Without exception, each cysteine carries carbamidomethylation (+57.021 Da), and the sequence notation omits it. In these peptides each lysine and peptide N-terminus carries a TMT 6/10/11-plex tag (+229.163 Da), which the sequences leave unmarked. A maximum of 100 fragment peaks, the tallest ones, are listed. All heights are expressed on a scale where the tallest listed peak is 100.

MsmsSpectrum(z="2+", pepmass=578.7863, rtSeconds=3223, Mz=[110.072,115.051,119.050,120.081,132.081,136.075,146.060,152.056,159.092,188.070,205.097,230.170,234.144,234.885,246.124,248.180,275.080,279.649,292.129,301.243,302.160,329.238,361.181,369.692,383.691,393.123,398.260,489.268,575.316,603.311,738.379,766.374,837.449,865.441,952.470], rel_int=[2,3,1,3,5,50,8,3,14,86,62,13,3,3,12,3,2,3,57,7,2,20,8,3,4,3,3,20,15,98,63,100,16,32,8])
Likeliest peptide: VCNYVSW
Match confidence: very strong
Modified residues: only the fixed ones
Formula: C50[13C]4H78N11[15N]O14S
Calculated mass: 1155.5586 Da
Precursor mass error: -0.5 ppm
Bonds covered: 6 of 6
Protein's organism: Bos taurus
Cleavage: one end was not made by the enzyme
Identified fragments:
136.075  immonium Y
159.092  immonium W
205.097  y1
230.170  tag ion
275.080  internal CN
292.129  y2
301.243  a1
329.238  b1
489.268  b2
575.316  a3
603.311  b3
738.379  a4
766.374  b4
837.449  a5
865.441  b5
952.470  b6

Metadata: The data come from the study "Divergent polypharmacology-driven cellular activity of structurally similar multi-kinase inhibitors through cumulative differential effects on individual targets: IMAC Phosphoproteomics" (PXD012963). This one is from Homo sapiens. Sample details: strain: NCI-H1155; material: cells; health: lung cancer cell line; dose: 1 µM; time: 3 h; extract: IMAC phosphopeptide enrichment; tmt channels: DMSO vehicle, foretinib, cabozantinib (duplicates each). Enzyme: trypsin. For these measurements the instrument was Q Exactive.